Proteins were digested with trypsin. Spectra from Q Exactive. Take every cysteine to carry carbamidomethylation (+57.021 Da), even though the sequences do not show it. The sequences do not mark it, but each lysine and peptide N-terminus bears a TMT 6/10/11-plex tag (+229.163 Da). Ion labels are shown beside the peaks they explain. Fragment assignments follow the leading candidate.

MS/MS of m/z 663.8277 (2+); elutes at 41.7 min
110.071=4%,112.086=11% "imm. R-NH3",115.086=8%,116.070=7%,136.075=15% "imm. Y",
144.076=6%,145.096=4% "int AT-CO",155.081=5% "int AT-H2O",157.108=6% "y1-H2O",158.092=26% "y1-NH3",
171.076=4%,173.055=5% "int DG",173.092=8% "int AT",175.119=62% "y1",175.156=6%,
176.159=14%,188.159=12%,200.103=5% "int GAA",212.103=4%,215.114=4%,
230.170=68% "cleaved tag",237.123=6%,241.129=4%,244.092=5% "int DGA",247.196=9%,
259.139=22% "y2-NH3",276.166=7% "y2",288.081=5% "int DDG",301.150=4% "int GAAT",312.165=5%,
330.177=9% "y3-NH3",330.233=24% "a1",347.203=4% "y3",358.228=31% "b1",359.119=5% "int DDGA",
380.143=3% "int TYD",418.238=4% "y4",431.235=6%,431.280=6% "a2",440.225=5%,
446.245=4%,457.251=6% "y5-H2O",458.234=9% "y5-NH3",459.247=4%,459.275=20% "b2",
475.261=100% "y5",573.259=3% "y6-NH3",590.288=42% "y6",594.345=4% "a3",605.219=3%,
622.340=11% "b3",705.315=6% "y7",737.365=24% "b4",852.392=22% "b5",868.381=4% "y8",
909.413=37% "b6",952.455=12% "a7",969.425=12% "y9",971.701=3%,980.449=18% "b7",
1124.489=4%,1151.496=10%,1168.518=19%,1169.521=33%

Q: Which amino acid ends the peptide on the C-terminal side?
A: Arginine, R.

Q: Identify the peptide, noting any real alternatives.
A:
* QTYDDGAATR: 99%

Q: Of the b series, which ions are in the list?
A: b1, b2, b3, b4, b5, b6 and b7.

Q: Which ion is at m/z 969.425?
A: m/z: 969.425 | Ion: y9 | Description: the last 9 residues (TYDDGAATR), charge 1+

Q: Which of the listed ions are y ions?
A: y1, y2, y3, y4, y5, y6, y7, y8 and y9.